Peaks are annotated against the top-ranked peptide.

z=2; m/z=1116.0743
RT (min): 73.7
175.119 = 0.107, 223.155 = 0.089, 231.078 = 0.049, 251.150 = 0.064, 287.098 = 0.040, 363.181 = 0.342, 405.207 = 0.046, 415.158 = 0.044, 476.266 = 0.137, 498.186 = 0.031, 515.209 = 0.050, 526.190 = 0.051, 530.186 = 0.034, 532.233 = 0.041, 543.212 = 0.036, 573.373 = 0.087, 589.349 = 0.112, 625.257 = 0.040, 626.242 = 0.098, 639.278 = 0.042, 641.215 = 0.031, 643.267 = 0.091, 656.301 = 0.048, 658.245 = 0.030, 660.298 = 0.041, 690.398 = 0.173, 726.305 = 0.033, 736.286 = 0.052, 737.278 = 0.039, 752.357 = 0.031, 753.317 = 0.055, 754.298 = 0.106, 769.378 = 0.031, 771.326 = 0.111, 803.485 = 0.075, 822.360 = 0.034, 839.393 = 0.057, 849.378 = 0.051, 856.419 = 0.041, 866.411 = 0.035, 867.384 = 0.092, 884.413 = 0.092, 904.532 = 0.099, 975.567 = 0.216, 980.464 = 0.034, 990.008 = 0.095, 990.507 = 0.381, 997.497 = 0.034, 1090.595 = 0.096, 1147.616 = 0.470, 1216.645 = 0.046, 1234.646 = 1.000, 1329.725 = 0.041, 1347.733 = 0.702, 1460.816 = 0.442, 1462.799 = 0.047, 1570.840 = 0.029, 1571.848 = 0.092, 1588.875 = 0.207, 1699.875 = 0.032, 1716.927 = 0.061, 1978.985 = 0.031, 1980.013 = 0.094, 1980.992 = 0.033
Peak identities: {"y1": 175.12, "int(N[Deamidated]GN)": 287.10, "y3": 363.18, "int(N[Deamidated]GNQ)": 415.16, "y4": 476.27, "b5-NH3": 498.19, "b5": 515.21, "y5": 589.35, "b6-H2O": 625.26, "b6-NH3": 626.24, "b6": 643.27, "y6": 690.40, "b7-H2O": 753.32, "b7-NH3": 754.30, "b7": 771.33, "y7": 803.49, "a8": 856.42, "b8-NH3": 867.38, "b8": 884.41, "y8": 904.53, "y9": 975.57, "b9-NH3": 980.46, "b9": 997.50, "y10": 1090.60, "y11": 1147.62, "y12-H2O": 1216.65, "y12": 1234.65, "y13-H2O": 1329.73, "y13": 1347.73, "y14": 1460.82, "y15-NH3": 1571.85, "y15": 1588.88, "y16": 1716.93}
Peptide candidates:
  LDN[Deamidated]GNQQLLSGN[Deamidated]ATLTLIGMR: strong, 95%
Formula: C93H159N27O34S | Measured neutral mass: 2230.134 Da

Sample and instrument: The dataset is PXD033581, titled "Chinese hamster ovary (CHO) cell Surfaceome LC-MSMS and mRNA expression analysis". The biological source of the sample is Cricetulus griseus. Sample details: strain: CHO cells; material: cells; extract: cell surface capture N-glycopeptides (biotin hydrazide, streptavidin, PNGaseF release). Proteolysis: trypsin. Mass spectrometer used: Q Exactive HF-X.